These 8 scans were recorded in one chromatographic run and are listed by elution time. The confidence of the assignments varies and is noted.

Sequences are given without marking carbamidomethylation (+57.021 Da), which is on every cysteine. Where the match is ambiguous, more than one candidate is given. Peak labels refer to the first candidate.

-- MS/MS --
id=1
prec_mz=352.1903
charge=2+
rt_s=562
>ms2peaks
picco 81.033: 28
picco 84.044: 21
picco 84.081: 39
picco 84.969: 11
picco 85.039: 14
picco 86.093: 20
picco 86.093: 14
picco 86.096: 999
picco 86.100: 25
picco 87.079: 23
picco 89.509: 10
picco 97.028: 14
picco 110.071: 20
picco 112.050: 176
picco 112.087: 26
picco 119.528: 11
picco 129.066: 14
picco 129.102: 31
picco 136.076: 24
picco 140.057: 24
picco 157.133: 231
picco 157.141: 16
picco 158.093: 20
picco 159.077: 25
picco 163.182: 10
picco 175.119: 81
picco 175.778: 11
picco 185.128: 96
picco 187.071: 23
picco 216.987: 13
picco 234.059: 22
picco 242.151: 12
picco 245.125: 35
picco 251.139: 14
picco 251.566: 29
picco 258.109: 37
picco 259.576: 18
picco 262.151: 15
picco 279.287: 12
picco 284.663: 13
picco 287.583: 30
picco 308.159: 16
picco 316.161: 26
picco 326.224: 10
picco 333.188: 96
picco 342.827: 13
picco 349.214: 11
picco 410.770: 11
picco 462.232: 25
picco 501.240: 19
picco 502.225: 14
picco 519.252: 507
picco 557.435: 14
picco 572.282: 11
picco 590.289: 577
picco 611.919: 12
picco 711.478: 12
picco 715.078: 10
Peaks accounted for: {"175.119": "y1 +R", "262.151": "y2 +S", "333.188": "y3 +A", "462.232": "y4 +E", "519.252": "y5 +G", "590.289": "y6 +A", "185.128": "b2 +IA", "242.151": "b3 +G", "158.093": "y1-NH3", "245.125": "y2-NH3", "316.161": "y3-NH3", "501.240": "y5-H2O", "502.225": "y5-NH3", "572.282": "y6-H2O", "157.133": "a2", "129.066": "int. AG", "159.077": "int. AS", "187.071": "int. GE", "258.109": "int. AGE", "84.044": "Imm-E-H2O", "86.096": "Imm-L/I", "112.087": "Imm-R-NH3"}
Best hit: IAGEASR
Assignment confidence: very likely
Mods: none
Monoisotopic mass: 702.3661 Da

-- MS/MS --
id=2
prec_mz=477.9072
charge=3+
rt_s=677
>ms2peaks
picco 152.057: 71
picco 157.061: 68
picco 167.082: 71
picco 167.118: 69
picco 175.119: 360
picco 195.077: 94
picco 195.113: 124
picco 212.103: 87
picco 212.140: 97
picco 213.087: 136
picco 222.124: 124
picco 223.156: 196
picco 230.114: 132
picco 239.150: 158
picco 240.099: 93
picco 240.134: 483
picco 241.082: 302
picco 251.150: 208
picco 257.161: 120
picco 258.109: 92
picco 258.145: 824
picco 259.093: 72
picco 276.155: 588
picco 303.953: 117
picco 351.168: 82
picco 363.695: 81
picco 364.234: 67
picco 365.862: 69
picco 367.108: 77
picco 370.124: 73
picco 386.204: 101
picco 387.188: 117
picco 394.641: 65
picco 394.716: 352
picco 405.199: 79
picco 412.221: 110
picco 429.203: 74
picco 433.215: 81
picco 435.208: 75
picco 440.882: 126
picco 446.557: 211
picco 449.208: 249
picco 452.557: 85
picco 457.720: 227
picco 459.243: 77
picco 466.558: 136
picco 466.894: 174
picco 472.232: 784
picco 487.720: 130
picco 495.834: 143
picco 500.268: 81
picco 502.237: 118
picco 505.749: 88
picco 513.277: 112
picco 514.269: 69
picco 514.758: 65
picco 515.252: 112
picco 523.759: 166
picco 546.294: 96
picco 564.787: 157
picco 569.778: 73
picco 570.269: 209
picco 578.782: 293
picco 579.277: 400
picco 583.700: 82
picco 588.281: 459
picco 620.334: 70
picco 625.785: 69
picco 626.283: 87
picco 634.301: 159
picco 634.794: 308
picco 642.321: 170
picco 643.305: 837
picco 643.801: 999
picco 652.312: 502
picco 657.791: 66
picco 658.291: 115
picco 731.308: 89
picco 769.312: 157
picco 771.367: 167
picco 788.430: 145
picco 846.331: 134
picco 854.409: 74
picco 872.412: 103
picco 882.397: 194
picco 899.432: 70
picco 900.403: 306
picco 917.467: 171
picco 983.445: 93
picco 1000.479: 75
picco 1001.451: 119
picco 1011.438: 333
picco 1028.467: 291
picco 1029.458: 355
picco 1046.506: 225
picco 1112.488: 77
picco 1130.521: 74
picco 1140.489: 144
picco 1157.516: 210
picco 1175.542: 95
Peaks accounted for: {"788.430": "y6", "394.716": "y6++", "917.467": "y7 +E", "459.243": "y7++", "1046.506": "y8 +E", "523.759": "y8++", "1175.542": "y9 +E", "588.281": "y9++", "257.161": "b2 +QK", "386.204": "b3 +E", "515.252": "b4 +E", "643.305": "b10++", "514.758": "y8-H2O++", "579.277": "y9-H2O++", "239.150": "b2-H2O", "240.134": "b2-NH3", "626.283": "b5-H2O", "634.301": "b10-H2O++", "634.794": "b10-NH3++", "472.232": "precursor-NH3+++", "387.188": "int. KEE", "513.277": "int. EIRN", "643.801": "b10++ isotope"}
Best hit: QKEEEEEIRNK
Assignment confidence: toss-up

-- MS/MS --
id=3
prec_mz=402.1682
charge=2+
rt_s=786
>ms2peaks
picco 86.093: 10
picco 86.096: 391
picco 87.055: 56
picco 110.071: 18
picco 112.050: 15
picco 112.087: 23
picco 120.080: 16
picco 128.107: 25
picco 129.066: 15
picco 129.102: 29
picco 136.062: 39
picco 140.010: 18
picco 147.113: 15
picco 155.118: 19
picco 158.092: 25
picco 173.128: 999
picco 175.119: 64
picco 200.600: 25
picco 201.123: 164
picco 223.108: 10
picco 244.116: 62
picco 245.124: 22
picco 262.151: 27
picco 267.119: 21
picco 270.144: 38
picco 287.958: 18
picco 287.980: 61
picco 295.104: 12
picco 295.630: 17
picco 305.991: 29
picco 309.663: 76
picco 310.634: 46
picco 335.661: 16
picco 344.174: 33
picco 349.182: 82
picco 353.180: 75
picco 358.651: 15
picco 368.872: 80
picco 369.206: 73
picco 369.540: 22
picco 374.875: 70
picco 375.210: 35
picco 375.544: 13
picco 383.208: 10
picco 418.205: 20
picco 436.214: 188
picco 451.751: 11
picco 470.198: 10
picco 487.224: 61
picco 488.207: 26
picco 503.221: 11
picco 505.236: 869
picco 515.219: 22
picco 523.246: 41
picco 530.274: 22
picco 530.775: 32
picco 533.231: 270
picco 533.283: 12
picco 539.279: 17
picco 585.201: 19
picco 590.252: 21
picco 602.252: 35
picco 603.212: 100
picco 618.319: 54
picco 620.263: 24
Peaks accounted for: {"175.119": "y1 +R", "262.151": "y2 +S", "349.182": "y3 +S", "436.214": "y4 +S", "603.212": "y5 +S(ph)", "358.651": "y6++ +L", "201.123": "b2 +SL", "158.092": "y1-NH3", "245.124": "y2-NH3", "418.205": "y4-H2O", "505.236": "y5-H3PO4", "585.201": "y5-H2O", "618.319": "y6-H3PO4", "309.663": "y6-H3PO4++", "270.144": "b3-H3PO4", "173.128": "a2", "353.180": "precursor-H3PO4++", "86.096": "Imm-L/I", "112.087": "Imm-R-NH3"}
Best hit: SLS(ph)SSSR
Assignment confidence: near certain
Mods: phosphorylation on S3
Monoisotopic mass: 802.3222 Da

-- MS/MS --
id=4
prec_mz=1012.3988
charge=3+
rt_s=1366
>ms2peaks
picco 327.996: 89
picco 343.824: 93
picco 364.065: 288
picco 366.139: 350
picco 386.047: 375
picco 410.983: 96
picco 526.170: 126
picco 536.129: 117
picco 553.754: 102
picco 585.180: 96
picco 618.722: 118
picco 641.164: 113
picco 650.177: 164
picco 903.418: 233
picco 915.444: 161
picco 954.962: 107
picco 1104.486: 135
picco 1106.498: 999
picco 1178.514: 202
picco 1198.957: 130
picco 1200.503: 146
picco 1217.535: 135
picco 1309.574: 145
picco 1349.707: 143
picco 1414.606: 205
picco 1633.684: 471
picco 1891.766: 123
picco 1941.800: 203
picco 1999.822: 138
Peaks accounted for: none made
Best hit: unknown

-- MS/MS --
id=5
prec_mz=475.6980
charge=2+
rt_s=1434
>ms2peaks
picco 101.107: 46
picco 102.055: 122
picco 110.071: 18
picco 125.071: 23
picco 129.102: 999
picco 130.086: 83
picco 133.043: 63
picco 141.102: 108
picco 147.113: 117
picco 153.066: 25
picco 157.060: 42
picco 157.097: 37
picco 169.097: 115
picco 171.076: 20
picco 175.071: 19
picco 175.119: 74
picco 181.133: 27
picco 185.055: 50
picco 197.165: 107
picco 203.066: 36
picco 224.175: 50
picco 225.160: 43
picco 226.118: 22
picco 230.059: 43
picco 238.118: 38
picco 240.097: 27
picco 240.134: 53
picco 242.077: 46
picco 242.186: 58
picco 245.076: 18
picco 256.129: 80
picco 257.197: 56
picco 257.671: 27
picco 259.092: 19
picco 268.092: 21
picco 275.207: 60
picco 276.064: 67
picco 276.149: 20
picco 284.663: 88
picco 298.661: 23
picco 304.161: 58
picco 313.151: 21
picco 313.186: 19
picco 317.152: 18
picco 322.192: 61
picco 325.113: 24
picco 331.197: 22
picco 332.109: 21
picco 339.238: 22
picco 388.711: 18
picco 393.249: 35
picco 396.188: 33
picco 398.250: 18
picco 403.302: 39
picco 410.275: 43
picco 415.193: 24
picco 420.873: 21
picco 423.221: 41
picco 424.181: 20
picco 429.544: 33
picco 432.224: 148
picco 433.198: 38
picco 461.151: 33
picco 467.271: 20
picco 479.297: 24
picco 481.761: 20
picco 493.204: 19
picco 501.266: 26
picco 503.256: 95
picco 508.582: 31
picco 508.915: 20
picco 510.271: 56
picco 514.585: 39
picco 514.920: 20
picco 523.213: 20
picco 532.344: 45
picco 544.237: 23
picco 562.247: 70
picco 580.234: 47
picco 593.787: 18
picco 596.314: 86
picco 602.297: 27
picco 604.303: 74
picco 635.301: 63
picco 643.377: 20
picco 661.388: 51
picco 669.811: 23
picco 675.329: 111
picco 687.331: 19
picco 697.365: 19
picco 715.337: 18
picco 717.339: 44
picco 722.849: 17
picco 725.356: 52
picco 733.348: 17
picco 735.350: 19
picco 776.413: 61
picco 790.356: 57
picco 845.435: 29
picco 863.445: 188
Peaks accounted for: {"175.119": "y1 +R", "304.161": "y2 +E", "433.198": "y3 +E", "562.247": "y4 +E", "675.329": "y5 +L", "790.356": "y6 +D", "276.064": "b2 +CD", "415.193": "y3-H2O", "544.237": "y4-H2O", "133.043": "a1", "102.055": "Imm-E"}
Best hit: CDLEEER
Assignment confidence: very likely
Mods: only the fixed ones
Monoisotopic mass: 949.3811 Da

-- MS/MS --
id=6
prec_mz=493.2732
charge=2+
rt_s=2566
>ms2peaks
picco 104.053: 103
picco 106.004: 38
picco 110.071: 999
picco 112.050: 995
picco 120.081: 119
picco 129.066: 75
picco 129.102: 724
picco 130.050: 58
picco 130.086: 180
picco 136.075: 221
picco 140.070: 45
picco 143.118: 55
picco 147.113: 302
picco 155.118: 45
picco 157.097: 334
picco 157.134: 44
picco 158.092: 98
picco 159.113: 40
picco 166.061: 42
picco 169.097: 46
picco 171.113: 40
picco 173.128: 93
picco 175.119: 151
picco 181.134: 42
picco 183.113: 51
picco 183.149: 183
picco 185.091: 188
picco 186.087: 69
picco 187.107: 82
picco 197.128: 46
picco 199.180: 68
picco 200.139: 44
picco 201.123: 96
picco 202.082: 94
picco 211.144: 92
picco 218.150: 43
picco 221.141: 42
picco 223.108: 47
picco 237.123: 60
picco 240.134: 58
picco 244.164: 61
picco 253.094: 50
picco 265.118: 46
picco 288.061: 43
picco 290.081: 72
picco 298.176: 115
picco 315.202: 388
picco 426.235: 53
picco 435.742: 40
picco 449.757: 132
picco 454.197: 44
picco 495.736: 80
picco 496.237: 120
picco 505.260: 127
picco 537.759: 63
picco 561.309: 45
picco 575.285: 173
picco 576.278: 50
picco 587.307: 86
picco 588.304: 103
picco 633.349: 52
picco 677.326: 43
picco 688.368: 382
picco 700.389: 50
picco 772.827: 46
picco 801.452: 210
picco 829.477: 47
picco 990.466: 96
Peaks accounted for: {"147.113": "y1 +K", "218.150": "y2 +A", "315.202": "y3 +P", "575.285": "y5 +ME", "688.368": "y6 +I", "801.452": "y7 +I", "449.757": "y8++ +P", "185.091": "b2 +SP", "298.176": "b3 +I", "129.102": "y1-H2O", "130.086": "y1-NH3", "200.139": "y2-H2O", "201.123": "y2-NH3", "426.235": "y4-H2O", "157.097": "a2", "104.053": "Imm-M"}
Best hit: SPIIMEPAK
Assignment confidence: near certain
Mods: none
Monoisotopic mass: 984.5314 Da

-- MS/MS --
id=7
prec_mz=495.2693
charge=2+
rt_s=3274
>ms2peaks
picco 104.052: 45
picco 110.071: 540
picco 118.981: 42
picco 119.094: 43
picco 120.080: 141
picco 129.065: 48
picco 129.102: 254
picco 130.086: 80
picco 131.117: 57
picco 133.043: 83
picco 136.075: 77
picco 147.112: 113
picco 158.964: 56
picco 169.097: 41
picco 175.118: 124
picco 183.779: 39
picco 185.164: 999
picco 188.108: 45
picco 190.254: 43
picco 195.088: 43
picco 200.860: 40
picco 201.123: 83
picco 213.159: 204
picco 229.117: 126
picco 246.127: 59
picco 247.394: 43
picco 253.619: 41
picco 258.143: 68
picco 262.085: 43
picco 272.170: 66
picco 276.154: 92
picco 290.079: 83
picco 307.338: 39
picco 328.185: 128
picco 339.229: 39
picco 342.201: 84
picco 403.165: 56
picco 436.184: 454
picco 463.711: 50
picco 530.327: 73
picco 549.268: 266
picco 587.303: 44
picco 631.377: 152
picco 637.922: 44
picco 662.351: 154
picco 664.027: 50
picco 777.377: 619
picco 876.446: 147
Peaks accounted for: {"147.112": "y1 +K", "276.154": "y2 +E", "436.184": "y3 +C", "549.268": "y4 +I", "662.351": "y5 +I", "777.377": "y6 +D", "876.446": "y7 +V", "213.159": "b2 +LV", "328.185": "b3 +D", "129.102": "y1-H2O", "130.086": "y1-NH3", "258.143": "y2-H2O", "185.164": "a2", "201.123": "int. DI-CO", "229.117": "int. DI", "262.085": "int. CE-CO", "290.079": "int. CE", "342.201": "int. DII", "403.165": "int. ICE", "133.043": "Imm-C(cam)"}
Best hit: LVDIICEK
Assignment confidence: near certain
Mods: only the fixed ones
Monoisotopic mass: 988.5263 Da

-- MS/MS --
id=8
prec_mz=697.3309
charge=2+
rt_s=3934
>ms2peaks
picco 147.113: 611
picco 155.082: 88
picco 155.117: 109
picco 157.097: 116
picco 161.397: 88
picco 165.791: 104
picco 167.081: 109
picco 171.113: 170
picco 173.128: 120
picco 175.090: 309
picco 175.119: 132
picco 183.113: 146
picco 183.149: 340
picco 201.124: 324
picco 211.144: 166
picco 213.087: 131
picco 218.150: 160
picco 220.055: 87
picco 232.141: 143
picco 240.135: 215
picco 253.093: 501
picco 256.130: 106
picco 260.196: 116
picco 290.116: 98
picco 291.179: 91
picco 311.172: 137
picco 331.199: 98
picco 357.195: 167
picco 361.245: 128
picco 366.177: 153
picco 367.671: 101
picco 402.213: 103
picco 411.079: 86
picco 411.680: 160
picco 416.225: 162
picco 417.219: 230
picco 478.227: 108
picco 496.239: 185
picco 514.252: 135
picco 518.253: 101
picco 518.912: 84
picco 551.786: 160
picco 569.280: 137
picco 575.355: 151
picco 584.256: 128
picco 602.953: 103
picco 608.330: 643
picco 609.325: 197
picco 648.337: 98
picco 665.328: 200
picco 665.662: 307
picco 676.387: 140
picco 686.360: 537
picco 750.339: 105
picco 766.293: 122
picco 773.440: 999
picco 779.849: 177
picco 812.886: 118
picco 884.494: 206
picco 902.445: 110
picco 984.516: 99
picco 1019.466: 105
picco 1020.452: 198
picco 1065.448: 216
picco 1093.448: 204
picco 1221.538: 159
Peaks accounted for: none made
Best hit: none found

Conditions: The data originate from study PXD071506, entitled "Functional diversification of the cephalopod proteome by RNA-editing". Species in the dataset: Homo sapiens and Doryteuthis pealeii. The sample was digested using trypsin. Spectra from Orbitrap Exploris 480, fragmentation method HCD.